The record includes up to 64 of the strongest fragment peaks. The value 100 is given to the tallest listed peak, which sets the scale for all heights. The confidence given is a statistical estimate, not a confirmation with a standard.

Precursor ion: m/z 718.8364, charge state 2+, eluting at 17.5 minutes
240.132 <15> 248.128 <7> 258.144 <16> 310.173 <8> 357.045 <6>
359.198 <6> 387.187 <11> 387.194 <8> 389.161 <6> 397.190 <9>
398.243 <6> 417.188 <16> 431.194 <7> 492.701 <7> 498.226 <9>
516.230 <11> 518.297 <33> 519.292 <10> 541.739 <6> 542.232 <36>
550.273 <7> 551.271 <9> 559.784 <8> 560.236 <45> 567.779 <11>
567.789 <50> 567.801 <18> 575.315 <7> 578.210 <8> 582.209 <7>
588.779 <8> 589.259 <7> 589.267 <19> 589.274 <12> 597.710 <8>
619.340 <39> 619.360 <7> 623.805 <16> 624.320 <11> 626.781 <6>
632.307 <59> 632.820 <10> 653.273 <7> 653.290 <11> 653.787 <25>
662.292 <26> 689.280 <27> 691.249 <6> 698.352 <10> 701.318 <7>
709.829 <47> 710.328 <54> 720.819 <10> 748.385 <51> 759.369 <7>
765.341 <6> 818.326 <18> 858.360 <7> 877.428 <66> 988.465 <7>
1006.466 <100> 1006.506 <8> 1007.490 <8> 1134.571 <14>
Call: (ac)-MEKEEETTREL
Confidence: near certain, 99%
Mods: acetylation on the N-terminus; Error: +5.7 ppm; Intensity explained: 64%; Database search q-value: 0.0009; Protein match: AHNAK nucleoprotein (Ahnak, E9Q616); Residues: 1-11; Organism: Mus musculus
Annotation: y8 at 1006.466, y7 at 877.428, y10++ at 632.307, precursor-NH3++ at 710.328, y6 at 748.385, y9++ at 567.789, precursor-H2O++ at 709.829, b4 at 560.236, y5 at 619.340, b4-H2O at 542.232, y4 at 518.297, b5 at 689.280, b6 at 818.326, internal EK at 258.144, y10-NH3++ at 623.805, y9 at 1134.571, internal EKE at 387.187, internal EKEE at 516.230, b10++ at 653.290, y5++ at 310.173, y8-H2O at 988.465, b3 at 431.194

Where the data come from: Derived from Mus musculus. Sample details: material: plasma; extract: endogenous peptide extract. The experiment did not involve protease digestion of the sample. MS/MS acquired on timsTOF HT.